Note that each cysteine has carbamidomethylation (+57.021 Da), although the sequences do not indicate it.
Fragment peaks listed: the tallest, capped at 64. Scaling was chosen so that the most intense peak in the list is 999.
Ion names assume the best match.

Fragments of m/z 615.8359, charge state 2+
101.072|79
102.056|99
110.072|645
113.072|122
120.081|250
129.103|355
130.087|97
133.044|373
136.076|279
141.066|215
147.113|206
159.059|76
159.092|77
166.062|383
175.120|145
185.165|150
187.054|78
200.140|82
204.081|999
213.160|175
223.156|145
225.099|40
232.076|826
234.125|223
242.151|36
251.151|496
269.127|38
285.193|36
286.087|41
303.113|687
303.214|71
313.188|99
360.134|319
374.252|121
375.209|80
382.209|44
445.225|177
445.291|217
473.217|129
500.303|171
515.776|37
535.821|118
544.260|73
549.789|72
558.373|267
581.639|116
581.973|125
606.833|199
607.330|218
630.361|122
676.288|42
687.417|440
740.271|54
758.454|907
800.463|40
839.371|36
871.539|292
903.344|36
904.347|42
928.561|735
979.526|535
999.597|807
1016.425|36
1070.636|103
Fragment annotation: 147.113 = y(1)+ +K | 303.214 = y(2)+ +R | 374.252 = y(3)+ +A | 445.291 = y(4)+ +A | 558.373 = y(5)+ +L | 687.417 = y(6)+ +E | 758.454 = y(7)+ +A | 871.539 = y(8)+ +L | 928.561 = y(9)+ +G | 999.597 = y(10)+ +A | 500.303 = y(10)++ | 1070.636 = y(11)+ +A | 535.821 = y(11)++ | 232.076 = b(2)+ +CA | 303.113 = b(3)+ +A | 360.134 = b(4)+ +G | 473.217 = b(5)+ +L | 544.260 = b(6)+ +A | 129.103 = y(1)-H2O+ | 130.087 = y(1)-NH3+ | 133.044 = a(1)+ | 204.081 = a(2)+ | 445.225 = a(5)+ | 606.833 = prec-H2O++ | 242.151 = int. AGL | 313.188 = int. AAGL | 102.056 = Imm-E | 607.330 = prec-H2O++ isotope
Peptide candidates:
* CAAGLAELAARK (99%)
Chemical formula: C51H91N17O16S | Intensity explained: 64% | Residues whose order the peaks leave open: none

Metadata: The sample under study is from Homo sapiens. Precursor fragmentation: HCD.